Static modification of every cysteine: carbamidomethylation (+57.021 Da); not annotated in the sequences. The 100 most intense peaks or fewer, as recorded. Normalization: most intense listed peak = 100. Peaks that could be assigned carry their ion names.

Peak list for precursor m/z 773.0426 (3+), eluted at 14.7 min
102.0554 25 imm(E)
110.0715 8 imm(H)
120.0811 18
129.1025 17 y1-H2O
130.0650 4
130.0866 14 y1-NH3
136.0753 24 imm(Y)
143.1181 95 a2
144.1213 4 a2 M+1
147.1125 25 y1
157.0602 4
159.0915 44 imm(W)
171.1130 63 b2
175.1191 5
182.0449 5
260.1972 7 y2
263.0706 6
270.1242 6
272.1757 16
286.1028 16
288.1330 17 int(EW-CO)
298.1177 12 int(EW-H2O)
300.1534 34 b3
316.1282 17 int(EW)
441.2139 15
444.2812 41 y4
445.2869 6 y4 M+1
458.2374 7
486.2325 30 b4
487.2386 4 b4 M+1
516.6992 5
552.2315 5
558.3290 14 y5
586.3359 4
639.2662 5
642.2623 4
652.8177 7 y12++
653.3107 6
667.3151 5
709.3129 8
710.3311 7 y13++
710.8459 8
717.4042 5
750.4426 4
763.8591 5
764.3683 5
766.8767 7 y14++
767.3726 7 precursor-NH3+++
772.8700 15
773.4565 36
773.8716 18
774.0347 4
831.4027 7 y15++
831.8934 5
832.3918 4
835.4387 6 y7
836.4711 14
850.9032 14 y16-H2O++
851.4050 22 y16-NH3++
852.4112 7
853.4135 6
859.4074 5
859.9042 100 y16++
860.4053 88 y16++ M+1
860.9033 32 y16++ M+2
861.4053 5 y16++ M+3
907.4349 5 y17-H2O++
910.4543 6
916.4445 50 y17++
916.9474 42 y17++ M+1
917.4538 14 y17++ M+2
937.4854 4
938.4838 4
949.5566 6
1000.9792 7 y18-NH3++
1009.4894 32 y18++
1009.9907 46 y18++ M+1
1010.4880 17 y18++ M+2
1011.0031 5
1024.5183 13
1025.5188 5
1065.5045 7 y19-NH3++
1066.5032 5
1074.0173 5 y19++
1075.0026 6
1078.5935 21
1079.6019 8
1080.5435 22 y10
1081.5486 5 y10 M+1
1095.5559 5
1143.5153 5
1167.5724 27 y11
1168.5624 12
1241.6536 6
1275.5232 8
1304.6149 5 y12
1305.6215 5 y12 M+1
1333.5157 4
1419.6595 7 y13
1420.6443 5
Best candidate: GLEWIGEIN(+0.98)HSGSTNYNPSLK
P(correct): 99%
Lower-ranked matches: none close
Modified residues: deamidation on N9 | Formula: C102H153N27O35 | Calculated mass: 2316.1022 Da | Precursor error: +1.6 ppm | Intensity explained: 73% | Bond coverage: 15 of 20 | Species: Homo sapiens | Neutral mass: 2316.106 Da | Residues the ladder does not order: G1-L2, G12-T14, N15-Y16, P18-S19

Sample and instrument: The sample derives from Homo sapiens. The protease here was trypsin. Fragmentation: HCD.